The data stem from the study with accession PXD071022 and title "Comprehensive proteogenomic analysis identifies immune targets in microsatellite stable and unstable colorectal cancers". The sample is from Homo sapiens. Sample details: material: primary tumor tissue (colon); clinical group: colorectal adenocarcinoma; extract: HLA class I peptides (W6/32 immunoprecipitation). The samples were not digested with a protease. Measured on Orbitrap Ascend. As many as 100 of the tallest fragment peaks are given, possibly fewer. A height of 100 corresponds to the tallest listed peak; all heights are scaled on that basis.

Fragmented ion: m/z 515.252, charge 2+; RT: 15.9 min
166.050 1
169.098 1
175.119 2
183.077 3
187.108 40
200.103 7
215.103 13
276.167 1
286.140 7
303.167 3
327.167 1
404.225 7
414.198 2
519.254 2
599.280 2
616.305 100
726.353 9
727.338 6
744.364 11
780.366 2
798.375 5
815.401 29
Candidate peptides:
1. DVAQPDQTR, probability 99%
Formula: C41H68N14O17; Monoisotopic mass: 1028.4887 Da; Intensity explained: 95%; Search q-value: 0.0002; Neutral mass: 1028.489 Da; Stretches of unproven order: D1-V2
Ion assignments: y1 at 175.119, a2 at 187.108, internal AQ at 200.103, b2 at 215.103, y2 at 276.167, b3 at 286.140, y3 at 404.225, b4 at 414.198, y4 at 519.254, y5-NH3 at 599.280, y5 at 616.305, y6-H2O at 726.353, y6-NH3 at 727.338, y6 at 744.364, y7-NH3 at 798.375, y7 at 815.401